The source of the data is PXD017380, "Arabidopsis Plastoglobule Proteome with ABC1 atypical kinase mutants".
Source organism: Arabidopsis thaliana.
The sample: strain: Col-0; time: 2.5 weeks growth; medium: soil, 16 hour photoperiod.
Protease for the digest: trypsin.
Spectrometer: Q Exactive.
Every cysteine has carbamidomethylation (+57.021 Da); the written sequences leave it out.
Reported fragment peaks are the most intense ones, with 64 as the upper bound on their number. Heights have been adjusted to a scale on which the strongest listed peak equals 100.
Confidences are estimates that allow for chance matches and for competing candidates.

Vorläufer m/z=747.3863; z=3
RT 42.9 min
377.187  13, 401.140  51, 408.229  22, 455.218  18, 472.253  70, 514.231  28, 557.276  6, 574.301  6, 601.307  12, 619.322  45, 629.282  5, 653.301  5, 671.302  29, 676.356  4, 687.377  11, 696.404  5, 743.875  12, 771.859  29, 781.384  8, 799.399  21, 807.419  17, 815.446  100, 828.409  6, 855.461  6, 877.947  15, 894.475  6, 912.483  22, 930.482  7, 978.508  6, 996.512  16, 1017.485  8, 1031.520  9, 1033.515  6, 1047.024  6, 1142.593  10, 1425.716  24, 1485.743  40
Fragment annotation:
mz,ion
472.253,y4
619.322,y5
815.446,y7
408.229,y7(2+)
930.482,y8
1031.520,y9
1485.743,y14
807.419,y15(2+)
401.140,b3
514.231,b4
996.512,b9
1425.716,b13
855.461,y16-NH3(2+)
978.508,b9-H2O
Top candidate: [Formyl]-WADIIKPGSVNTDPVFPNNK
ID confidence: 90%
Modified residues: formylation on the N-terminus
Molecular formula: C102H154N26O31
Theoretical neutral mass: 2239.1273 Da
Precursor error: +4.3 ppm
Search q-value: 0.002